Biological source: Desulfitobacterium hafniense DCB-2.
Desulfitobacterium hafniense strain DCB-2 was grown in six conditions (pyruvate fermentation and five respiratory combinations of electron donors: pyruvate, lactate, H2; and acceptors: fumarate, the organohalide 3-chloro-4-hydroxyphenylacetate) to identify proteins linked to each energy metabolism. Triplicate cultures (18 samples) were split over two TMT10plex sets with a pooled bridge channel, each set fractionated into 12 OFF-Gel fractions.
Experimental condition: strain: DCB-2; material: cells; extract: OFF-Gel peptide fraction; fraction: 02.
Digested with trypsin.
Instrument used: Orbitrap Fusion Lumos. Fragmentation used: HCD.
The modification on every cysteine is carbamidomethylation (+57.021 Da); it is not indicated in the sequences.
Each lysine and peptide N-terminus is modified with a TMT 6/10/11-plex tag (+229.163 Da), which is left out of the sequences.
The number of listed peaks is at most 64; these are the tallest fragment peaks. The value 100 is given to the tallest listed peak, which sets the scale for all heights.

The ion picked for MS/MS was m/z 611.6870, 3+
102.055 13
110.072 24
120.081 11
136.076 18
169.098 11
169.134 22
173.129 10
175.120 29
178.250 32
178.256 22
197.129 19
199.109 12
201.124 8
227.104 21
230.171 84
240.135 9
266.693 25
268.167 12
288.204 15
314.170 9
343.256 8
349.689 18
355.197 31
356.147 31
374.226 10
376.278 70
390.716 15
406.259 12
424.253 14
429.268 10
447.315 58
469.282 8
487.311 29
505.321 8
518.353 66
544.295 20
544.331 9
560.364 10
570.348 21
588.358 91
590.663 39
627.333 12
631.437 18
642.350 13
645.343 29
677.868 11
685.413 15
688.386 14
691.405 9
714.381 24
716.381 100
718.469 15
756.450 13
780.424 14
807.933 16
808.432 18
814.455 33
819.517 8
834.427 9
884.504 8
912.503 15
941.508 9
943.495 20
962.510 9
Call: GSITPEEATSLAAK (confident)
Modifications: only the fixed ones
Calculated monoisotopic mass: 1832.0297 Da
Intensity explained: 42%
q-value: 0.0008
From protein: DNA-directed RNA polymerase subunit alpha (rpoA, B8G1Z4)
Protein positions: 202-215
Precursor neutral mass: 1832.039 Da
Peptide ends: one end was not made by the enzyme
Order not fixed by the main ion series: G1-S2
Matched peaks:
102.055 13 imm E
110.072 24 ?
120.081 11 ?
136.076 18 ?
169.098 11 ?
169.134 22 ?
173.129 10 ?
175.120 29 ?
178.250 32 ?
178.256 22 ?
197.129 19 ?
199.109 12 ?
201.124 8 ?
227.104 21 ?
230.171 84 tag ion
240.135 9 ?
266.693 25 ?
268.167 12 ?
288.204 15 ?
314.170 9 ?
343.256 8 ?
349.689 18 ?
355.197 31 ?
356.147 31 int. PEE
374.226 10 b2
376.278 70 y1
390.716 15 ?
406.259 12 ?
424.253 14 ?
429.268 10 ?
447.315 58 y2
469.282 8 ?
487.311 29 b3
505.321 8 ?
518.353 66 y3
544.295 20 ?
544.331 9 ?
560.364 10 a4
570.348 21 b4-H2O
588.358 91 b4
590.663 39 ?
627.333 12 ?
631.437 18 y4
642.350 13 ?
645.343 29 ?
677.868 11 ?
685.413 15 b5
688.386 14 ?
691.405 9 ?
714.381 24 ?
716.381 100 ?
718.469 15 y5
756.450 13 ?
780.424 14 ?
807.933 16 ?
808.432 18 ?
814.455 33 b6
819.517 8 y6
834.427 9 ?
884.504 8 ?
912.503 15 ?
941.508 9 ?
943.495 20 b7
962.510 9 ?